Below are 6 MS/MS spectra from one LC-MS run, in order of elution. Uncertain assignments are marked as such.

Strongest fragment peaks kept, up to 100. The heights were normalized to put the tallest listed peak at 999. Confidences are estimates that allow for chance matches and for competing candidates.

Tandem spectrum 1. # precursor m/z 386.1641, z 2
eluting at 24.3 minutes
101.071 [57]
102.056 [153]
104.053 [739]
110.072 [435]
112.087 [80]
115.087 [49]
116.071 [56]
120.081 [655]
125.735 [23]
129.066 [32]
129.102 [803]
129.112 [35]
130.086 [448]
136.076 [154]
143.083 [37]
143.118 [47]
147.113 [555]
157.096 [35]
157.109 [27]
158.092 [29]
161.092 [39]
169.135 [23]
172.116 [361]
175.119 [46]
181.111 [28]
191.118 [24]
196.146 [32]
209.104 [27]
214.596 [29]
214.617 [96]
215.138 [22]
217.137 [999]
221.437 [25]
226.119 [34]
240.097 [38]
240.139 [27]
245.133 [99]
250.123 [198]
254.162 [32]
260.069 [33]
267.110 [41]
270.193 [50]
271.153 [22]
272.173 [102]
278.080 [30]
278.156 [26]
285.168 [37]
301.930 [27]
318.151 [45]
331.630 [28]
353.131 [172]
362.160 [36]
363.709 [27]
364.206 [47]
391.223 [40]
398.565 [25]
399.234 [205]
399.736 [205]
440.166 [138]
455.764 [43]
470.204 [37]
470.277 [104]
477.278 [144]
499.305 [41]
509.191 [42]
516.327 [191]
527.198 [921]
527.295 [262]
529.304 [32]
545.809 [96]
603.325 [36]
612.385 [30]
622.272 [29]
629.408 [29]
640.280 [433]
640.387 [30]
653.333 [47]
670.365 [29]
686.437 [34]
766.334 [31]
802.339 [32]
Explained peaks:
mz,ion
147.113,y1 +K
250.123,y2 +C
353.131,y3 +C
440.166,y4 +S
527.198,y5 +S
640.280,y6 +L
245.133,b2 +ML
129.102,y1-H2O
130.086,y1-NH3
509.191,y5-H2O
622.272,y6-H2O
217.137,a2
260.069,SSC-H2O internal
278.080,SSC internal
104.053,imm(M)
Suggested sequence: MLSSCCK
Estimated probability: 99%
Chemical formula: C29H54N8O10S3; Mass error: +1.5 ppm; Matched intensity: 53%; Backbone bonds with an ion: 6 of 6; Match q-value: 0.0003

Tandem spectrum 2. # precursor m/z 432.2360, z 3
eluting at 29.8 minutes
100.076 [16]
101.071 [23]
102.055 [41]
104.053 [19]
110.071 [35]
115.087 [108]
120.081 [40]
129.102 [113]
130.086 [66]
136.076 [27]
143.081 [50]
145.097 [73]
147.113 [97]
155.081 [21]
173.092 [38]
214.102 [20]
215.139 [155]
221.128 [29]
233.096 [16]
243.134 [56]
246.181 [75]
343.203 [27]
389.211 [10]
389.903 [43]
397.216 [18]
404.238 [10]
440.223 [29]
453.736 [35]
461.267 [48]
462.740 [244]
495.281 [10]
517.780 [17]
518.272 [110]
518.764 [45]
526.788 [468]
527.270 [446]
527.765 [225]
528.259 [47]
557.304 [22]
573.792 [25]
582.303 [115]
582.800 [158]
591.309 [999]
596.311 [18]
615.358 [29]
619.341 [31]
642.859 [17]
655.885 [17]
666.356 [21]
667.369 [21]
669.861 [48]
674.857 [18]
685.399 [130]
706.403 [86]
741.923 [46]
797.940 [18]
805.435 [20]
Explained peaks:
mz,ion
147.113,y1 +K
666.356,y5
461.267,y7++ +VR
526.788,y8++ +M
591.309,y9++ +E
243.134,b2 +IE
129.102,y1-H2O
130.086,y1-NH3
805.435,y6-NH3
517.780,y8-H2O++
518.272,y8-NH3++
582.303,y9-H2O++
582.800,y9-NH3++
215.139,a2
102.055,imm(E)
104.053,imm(M)
136.076,imm(Y)
Suggested sequence: IEMVRAYREK
Estimated probability: 98%
Chemical formula: C56H95N17O16S; Mass error: -0.1 ppm; Matched intensity: 53%; Backbone bonds with an ion: 5 of 9; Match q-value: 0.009

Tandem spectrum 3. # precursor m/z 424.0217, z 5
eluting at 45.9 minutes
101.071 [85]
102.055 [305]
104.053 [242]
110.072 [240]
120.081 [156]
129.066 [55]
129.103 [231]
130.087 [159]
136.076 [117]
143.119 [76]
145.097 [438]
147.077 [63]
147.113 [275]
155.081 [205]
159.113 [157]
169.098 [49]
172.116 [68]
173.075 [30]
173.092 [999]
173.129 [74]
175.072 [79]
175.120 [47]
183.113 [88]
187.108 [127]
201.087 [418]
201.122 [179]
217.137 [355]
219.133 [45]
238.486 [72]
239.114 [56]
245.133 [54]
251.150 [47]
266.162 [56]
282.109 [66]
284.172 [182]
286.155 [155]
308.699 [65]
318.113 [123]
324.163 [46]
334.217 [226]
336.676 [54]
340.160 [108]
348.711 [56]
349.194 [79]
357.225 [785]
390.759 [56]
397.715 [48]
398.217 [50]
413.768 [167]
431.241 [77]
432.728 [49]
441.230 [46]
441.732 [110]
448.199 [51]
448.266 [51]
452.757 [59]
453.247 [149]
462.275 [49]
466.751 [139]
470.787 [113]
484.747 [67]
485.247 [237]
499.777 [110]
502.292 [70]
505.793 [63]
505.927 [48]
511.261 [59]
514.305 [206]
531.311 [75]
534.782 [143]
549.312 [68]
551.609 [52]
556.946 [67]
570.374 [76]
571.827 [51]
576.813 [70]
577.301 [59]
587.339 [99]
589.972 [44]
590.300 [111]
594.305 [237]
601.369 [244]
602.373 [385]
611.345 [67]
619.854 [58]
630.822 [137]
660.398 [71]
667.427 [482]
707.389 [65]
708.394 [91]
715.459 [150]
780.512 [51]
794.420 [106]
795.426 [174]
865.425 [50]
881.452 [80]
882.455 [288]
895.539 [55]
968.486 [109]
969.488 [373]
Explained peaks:
mz,ion
147.113,y1 +K
349.194,y3 +MA
448.266,y4 +V
286.155,y7+++ +DRH
336.676,b5++
466.751,b7++ +IF
630.822,b10++ +VND
511.261,b12+++ +DR
556.946,b13+++ +H
589.972,b14+++ +V
129.103,y1-H2O
130.087,y1-NH3
201.122,y2-NH3
104.053,imm(M)
110.072,imm(H)
120.081,imm(F)
Suggested sequence: MRPMRIFVNDDRHVMAK
Estimated probability: 90%
Chemical formula: C90H150N30O23S3; Mass error: +3.3 ppm; Matched intensity: 16%; Backbone bonds with an ion: 7 of 16; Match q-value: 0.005
Likely also present: TAVCDIPPRGLK (3+), giving b2 173.092, y5 570.374, y6 667.427, y7 780.512, y8 895.539

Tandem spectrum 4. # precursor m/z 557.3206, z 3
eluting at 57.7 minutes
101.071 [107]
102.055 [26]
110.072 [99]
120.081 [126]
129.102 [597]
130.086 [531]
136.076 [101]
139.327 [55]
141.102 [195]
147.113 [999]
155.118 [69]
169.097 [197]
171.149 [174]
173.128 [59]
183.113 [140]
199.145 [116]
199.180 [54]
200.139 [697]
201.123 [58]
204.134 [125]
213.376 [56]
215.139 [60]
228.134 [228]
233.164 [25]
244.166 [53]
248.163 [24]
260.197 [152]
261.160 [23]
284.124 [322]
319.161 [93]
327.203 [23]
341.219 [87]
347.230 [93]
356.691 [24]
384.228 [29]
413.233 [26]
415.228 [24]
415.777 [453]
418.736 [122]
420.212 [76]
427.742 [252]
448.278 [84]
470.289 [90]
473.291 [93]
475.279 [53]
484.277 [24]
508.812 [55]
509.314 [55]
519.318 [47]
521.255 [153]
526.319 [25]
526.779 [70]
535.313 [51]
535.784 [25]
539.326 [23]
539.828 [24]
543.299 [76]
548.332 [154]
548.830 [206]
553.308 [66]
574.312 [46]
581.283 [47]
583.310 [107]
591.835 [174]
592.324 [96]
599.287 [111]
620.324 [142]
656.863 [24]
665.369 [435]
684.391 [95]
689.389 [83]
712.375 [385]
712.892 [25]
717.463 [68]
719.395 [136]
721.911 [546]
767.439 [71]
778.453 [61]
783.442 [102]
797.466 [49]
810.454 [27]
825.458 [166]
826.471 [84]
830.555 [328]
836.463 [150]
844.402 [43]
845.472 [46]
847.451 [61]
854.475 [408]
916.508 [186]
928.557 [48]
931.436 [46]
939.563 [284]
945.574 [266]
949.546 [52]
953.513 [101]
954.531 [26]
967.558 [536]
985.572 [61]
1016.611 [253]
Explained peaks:
mz,ion
147.113,y1 +K
260.197,y2 +L
448.278,y4 +ST
519.318,y5 +A
591.835,y10++
665.369,y11++ +F
721.911,y12++ +L
778.453,y13++ +L
228.134,b2 +NL
341.219,b3 +L
129.102,y1-H2O
130.086,y1-NH3
526.779,y9-NH3++
200.139,a2
101.071,imm(Q)
102.055,imm(E)
110.072,imm(H)
120.081,imm(F)
Suggested sequence: NLLFLQREHASTLK
Estimated probability: 99%
Chemical formula: C75H124N22O21; Mass error: +5.3 ppm; Matched intensity: 36%; Backbone bonds with an ion: 8 of 13; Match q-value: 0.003

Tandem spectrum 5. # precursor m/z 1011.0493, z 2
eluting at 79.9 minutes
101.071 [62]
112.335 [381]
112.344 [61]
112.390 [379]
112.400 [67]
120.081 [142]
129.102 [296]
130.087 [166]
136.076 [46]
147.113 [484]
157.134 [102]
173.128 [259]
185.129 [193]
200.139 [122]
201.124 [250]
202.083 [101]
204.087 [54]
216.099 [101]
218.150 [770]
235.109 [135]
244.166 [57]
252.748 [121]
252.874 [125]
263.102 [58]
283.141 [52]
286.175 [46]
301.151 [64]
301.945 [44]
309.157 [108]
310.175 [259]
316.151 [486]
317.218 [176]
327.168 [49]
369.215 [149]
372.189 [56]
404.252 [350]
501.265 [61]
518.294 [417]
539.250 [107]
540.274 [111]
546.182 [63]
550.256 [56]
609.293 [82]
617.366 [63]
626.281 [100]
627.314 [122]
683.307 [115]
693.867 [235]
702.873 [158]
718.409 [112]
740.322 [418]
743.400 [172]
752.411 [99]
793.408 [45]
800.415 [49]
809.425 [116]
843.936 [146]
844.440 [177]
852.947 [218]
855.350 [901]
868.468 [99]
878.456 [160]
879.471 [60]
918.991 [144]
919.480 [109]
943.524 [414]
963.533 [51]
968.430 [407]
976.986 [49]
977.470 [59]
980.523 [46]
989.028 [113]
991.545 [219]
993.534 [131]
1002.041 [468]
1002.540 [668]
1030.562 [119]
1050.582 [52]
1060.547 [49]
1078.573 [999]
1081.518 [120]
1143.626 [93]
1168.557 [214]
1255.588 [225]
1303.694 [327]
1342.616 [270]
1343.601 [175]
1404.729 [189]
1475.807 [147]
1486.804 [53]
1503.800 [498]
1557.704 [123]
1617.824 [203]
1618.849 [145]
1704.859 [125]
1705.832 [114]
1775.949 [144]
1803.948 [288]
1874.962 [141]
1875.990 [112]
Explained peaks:
mz,ion
147.113,y1 +K
218.150,y2 +A
317.218,y3 +V
404.252,y4 +S
518.294,y5 +N
617.366,y6 +V
718.409,y7 +T
943.524,y9 +PQ
1030.562,y10 +S
1143.626,y11 +L
868.468,y16++
918.991,y17++ +T
185.129,b2 +AL
286.175,b3 +T
878.456,b8
991.545,b9 +L
1078.573,b10 +S
1303.694,b12 +PQ
1404.729,b13 +T
702.873,b13++
1503.800,b14 +V
752.411,b14++
1617.824,b15 +N
809.425,b15++
1704.859,b16 +S
852.947,b16++
1803.948,b17 +V
1874.962,b18 +A
129.102,y1-H2O
130.087,y1-NH3
200.139,y2-H2O
201.124,y2-NH3
501.265,y5-NH3
1486.804,y14-NH3
369.215,b4-H2O
1060.547,b10-H2O
693.867,b13-H2O++
743.400,b14-H2O++
800.415,b15-H2O++
843.936,b16-H2O++
844.440,b16-NH3++
157.134,a2
1050.582,a10
1475.807,a14
1775.949,a17
1002.041,p-H2O++
1002.540,p-NH3++
202.083,NS internal
283.141,VNS-H2O internal
301.151,VNS internal
309.157,PQT-H2O internal
327.168,PQT internal
372.189,NSVA internal
627.314,PQTVNS internal
101.071,imm(Q)
120.081,imm(F)
Suggested sequence: ALTTMGFRLSPQTVNSVAK
Estimated probability: 99%
Chemical formula: C88H149N25O27S; Mass error: +3.2 ppm; Matched intensity: 62%; Backbone bonds with an ion: 12 of 18; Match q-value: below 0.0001

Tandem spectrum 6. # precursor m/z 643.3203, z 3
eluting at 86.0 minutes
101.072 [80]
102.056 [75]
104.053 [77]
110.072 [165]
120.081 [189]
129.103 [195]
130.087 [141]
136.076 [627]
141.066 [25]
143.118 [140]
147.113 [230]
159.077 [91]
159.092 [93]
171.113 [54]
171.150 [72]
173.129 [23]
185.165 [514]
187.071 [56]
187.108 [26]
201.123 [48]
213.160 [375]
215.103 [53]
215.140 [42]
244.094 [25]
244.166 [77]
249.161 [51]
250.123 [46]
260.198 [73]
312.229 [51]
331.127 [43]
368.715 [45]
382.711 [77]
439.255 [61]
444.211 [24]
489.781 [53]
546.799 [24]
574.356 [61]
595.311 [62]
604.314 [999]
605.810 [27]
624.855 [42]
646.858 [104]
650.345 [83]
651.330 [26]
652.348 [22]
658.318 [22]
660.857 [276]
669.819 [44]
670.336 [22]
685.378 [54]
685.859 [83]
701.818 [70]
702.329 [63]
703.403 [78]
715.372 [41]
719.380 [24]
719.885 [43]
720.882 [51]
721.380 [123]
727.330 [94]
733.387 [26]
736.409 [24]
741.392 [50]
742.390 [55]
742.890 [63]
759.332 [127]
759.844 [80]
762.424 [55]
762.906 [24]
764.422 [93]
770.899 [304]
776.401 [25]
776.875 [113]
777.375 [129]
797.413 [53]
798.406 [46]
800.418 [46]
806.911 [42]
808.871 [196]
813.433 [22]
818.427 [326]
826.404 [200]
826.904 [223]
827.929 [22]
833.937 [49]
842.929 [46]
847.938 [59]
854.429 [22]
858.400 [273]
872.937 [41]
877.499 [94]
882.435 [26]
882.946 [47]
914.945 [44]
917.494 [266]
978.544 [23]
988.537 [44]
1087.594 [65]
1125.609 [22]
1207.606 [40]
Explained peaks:
mz,ion
147.113,y1 +K
250.123,y2 +C
701.818,y12++
759.332,y13++ +D
808.871,y14++ +V
858.400,y15++ +V
914.945,y16++ +L
213.160,b2 +VL
312.229,b3 +V
129.103,y1-H2O
130.087,y1-NH3
669.819,y12-CH4SO++
727.330,y13-CH4SO++
826.404,y15-CH4SO++
882.946,y16-CH4SO++
185.165,a2
444.211,DQLS internal
101.072,imm(Q)
104.053,imm(M)
826.904,y15-CH4SO++ 13C
Suggested sequence: VLVVDQLSM(+15.99)RMLSSCCK
Estimated probability: 50%
Other possibilities: VLVVDQLSMRM(+15.99)LSSCCK (40%)
Too few site-determining ions to place the modification firmly.

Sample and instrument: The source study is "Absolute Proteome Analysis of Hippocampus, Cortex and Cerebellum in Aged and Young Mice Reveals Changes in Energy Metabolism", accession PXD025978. Taxonomy: Mus musculus. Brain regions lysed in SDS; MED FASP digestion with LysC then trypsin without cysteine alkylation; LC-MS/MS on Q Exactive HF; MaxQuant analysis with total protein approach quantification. The sample: strain: C57BL/10J; extract: SDS lysate, MED FASP LysC and trypsin digest. Digestion of the proteins employed trypsin. Acquired on Q Exactive HF with HCD.